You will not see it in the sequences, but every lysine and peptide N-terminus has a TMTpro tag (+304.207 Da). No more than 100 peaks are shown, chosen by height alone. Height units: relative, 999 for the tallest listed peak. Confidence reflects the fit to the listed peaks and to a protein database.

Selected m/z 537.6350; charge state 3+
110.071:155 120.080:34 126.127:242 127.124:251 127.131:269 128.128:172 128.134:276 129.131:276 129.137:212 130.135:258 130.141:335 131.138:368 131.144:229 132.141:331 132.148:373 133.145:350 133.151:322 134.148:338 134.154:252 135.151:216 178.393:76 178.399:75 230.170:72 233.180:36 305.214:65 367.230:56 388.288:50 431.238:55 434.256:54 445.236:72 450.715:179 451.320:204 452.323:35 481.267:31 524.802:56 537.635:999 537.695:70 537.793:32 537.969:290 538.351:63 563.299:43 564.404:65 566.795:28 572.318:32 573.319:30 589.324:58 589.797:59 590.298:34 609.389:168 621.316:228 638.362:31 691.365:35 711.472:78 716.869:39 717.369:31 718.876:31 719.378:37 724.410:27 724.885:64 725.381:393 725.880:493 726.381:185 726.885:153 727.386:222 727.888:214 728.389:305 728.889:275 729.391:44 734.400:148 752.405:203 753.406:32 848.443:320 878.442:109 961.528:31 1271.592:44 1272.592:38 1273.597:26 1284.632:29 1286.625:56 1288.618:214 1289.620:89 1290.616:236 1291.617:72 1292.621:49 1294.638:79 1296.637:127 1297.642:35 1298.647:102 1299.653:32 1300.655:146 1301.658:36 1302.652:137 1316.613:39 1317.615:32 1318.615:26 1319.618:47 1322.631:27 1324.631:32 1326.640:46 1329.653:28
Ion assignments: parent(3+) (537.635), reporter ion (132.148), reporter ion (131.138), reporter ion (133.145), reporter ion (134.148), reporter ion (130.141), reporter ion (132.141), reporter ion (133.151), parent(3+) M+1 (537.969), reporter ion (128.134), reporter ion (129.131), reporter ion (127.131), reporter ion (130.135), reporter ion (134.154), reporter ion (127.124), reporter ion (126.127), reporter ion (131.144), reporter ion (135.151), reporter ion (129.137), y1 (451.320), reporter ion (128.128), y3 (711.472), whole tag (305.214), y2 (564.404), y7(2+) (589.324), y6(2+) (524.802), b1 (434.256), b2 (563.299), y1 M+1 (452.323), imm F (120.080)
Likeliest peptide: EETVDFIK and a sodium ion in place of a proton (+21.982 Da), position not fixed by the fragments [0.40]
Measured neutral mass: 1609.883 Da

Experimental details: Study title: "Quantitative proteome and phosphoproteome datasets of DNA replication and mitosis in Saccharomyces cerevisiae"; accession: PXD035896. The biological material was derived from Saccharomyces cerevisiae. The study profiles proteome and phosphoproteome changes during S-phase progression and mitotic arrest in budding yeast. Triplicate cultures were synchronized in G1 with alpha factor and released into fresh medium (harvested at 30 and 40 min, early and late S-phase) or into nocodazole (harvested at 90 min, mitotic arrest). Samples were multiplexed with TMT isobaric tags. Sample details: strain: W303; material: cells; genotype: wild type; medium: YEPD (yeast extract, peptone, glucose); method: TMT isobaric labelling. Enzymatic digestion was performed using trypsin. Peptide fragmentation: HCD.